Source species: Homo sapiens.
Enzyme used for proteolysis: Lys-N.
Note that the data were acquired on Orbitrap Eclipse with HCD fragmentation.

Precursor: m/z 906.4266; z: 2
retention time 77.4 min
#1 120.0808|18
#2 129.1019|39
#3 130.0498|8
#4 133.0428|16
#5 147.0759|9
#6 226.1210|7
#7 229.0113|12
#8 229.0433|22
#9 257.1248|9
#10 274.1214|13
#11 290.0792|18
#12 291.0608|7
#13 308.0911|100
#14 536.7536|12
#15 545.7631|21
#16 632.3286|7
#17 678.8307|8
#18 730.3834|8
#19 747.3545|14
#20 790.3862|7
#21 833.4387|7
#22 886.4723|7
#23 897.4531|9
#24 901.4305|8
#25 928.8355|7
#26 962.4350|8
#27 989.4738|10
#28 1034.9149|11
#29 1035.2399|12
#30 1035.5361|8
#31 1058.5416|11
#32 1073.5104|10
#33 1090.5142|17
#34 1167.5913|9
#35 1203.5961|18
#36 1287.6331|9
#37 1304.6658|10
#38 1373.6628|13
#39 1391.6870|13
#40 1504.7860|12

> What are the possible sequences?
KNLFEDQNTLTSIC[Carbamidomethyl]E
ID confidence: 99%

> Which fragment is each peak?
* 308.0911 = y2
* 545.7631 = b9²⁺
* 290.0792 = y2-H2O
* 1203.5961 = b10
* 120.0808 = F immonium
* 1090.5142 = b9
* 133.0428 = C(cam) immonium
* 747.3545 = b6
* 1391.6870 = b12
* 274.1214 = int(IC[Carbamidomethyl])
* 1373.6628 = b12-H2O
* 536.7536 = b9-H2O²⁺
* 1504.7860 = b13
* 989.4738 = b8
* 1073.5104 = b9-NH3
* 1304.6658 = b11
* 1287.6331 = b11-NH3
* 130.0498 = y1-H2O
* 226.1210 = b2-NH3
* 632.3286 = b5

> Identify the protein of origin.
Exportin-2 (CSE1L, P55060), residues 331 to 345.